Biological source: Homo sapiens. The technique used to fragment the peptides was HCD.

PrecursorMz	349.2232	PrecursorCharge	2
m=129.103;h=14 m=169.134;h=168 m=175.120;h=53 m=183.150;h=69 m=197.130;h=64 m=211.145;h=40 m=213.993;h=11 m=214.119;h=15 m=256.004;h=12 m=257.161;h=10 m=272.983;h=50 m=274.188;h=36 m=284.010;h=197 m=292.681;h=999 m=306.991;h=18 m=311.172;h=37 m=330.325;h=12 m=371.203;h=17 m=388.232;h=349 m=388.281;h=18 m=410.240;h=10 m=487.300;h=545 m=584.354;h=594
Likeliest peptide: LPVNVR
Reliability: 50%
Runners-up: IPVNVR (prob. 50%)
The I/L forms fit the peaks equally well.
Neutral mass: 696.432 Da
Peak annotations, taking the likeliest candidate:
- 292.681: y5++
- 584.354: y5
- 487.300: y4
- 388.232: y3
- 169.134: int(PV-CO)
- 183.150: a2
- 197.130: int(PV)
- 175.120: y1
- 211.145: b2
- 311.172: int(PVN)
- 274.188: y2
- 371.203: y3-NH3
- 214.119: int(VN)
- 410.240: int(PVNV)
- 257.161: y2-NH3